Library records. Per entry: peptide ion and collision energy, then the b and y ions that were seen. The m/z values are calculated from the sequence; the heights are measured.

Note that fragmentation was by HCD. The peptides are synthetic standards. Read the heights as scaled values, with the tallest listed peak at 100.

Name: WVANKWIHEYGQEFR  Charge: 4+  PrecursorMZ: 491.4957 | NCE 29
175.12 : 28 y1
226.12 : 14 y3++
286.15 : 18 b2
300.17 : 3 b5++
322.19 : 100 y2
357.19 : 3 b3
451.23 : 94 y3
498.25 : 3 y11+++
533.24 : 34 y8++
536.26 : 12 y12+++
559.94 : 29 y13+++
579.29 : 20 y4
582.80 : 4 b9++
589.78 : 10 y9++
592.97 : 41 y14+++
596.95 : 3 b14+++
599.33 : 3 b5
636.31 : 55 y5
664.33 : 7 b10++
682.82 : 23 y10++
692.84 : 17 b11++
746.87 : 16 y11++
799.37 : 35 y6
803.89 : 4 y12++
839.41 : 3 y13++
928.42 : 20 y7
1065.47 : 12 y8

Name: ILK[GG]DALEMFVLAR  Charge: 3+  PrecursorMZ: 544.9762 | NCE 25
175.12 : 5 y1
227.18 : 12 b2
229.66 : 4 y4++
246.16 : 19 y2
303.19 : 17 y5++
328.19 : 2 b5++
359.24 : 62 y3
368.71 : 20 y6++
384.73 : 5 b6++
433.23 : 3 y7++
449.26 : 18 b7++
458.31 : 88 y4
469.31 : 3 b3
514.78 : 9 b8++
584.34 : 2 b4
588.31 : 7 b9++
605.38 : 100 y5
637.84 : 2 b10++
655.38 : 16 b5
703.88 : 32 y11++
736.42 : 57 y6
760.42 : 10 y12++
768.46 : 22 b6
865.46 : 23 y7
897.50 : 49 b7
978.54 : 1 y8
1028.54 : 23 b8
1049.58 : 1 y9
1175.61 : 7 b9
1274.68 : 1 b10

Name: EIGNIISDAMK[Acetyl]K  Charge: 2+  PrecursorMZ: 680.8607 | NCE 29
147.11 : 13 y1
243.13 : 12 b2
300.16 : 4 b3
317.22 : 17 y2
414.20 : 14 b4
448.26 : 10 y3
519.30 : 14 y4
527.28 : 14 b5
634.32 : 13 y5
640.37 : 2 b6
721.35 : 84 y6
834.44 : 100 y7
947.52 : 21 y8
1061.57 : 7 y9
1118.59 : 41 y10
1231.67 : 2 y11